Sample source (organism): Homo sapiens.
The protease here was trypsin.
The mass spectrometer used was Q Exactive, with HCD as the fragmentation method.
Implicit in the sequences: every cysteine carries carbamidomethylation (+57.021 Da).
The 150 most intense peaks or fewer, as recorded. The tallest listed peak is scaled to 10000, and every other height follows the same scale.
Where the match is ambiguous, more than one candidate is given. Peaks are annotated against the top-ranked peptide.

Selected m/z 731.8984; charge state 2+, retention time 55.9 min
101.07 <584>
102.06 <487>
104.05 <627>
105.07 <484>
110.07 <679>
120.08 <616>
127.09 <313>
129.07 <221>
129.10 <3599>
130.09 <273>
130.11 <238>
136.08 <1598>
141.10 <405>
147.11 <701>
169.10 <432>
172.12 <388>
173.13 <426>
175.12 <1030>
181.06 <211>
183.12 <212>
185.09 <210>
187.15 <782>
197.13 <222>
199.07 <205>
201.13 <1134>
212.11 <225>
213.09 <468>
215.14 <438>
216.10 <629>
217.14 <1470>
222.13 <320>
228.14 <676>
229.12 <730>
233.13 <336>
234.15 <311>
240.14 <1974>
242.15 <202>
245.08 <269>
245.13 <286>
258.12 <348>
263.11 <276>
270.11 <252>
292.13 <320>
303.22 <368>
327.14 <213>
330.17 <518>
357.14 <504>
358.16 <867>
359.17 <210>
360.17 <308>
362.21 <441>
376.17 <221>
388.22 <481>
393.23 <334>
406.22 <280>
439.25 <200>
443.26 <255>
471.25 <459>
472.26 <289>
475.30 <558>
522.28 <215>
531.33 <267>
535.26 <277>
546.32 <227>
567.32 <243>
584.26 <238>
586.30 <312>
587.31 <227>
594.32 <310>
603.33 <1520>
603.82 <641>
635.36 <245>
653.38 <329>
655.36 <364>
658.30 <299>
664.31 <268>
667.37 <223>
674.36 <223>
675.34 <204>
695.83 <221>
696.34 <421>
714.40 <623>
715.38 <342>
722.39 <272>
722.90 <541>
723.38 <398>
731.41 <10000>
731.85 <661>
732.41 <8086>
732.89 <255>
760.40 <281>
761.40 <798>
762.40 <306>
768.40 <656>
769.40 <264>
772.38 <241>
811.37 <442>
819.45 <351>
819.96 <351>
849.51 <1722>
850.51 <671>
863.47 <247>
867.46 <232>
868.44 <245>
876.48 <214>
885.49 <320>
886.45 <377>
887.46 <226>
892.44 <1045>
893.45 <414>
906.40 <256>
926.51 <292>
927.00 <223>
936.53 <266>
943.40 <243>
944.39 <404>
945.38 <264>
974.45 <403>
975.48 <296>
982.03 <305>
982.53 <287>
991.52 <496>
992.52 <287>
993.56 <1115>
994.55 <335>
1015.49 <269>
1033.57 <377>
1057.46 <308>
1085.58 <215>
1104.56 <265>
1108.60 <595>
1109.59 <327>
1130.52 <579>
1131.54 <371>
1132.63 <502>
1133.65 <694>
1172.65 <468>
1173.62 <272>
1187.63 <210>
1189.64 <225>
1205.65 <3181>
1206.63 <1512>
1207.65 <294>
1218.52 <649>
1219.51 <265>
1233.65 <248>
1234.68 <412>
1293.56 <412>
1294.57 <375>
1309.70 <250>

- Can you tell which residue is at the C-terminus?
  That is arginine (R).

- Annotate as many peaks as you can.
  175.12: y1; 393.23: y3; 653.38: y5; 849.51: y7; 936.53: y8; 993.56: y9; 1108.60: y10; 1205.65: y11; 603.33: y11^2; 667.37: y12^2; 1187.63: y11-18; 594.32: y11-18^2; 240.14: b2-18; 102.06: a1; 722.90: precursor-18^2; 723.38: precursor-17^2; 270.11: int PDG; 120.08: Imm-F; 850.51: y7 iso1; 994.55: y9 iso1

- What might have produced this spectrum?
  1. EKPDGSPVFIAFR (secure)

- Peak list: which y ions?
  y1, y3, y5, y7, y8, y9, y10, y11 and y12.

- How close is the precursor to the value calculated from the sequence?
  Computed m/z 731.8881, giving +14.1 ppm error.

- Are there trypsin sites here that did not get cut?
  None.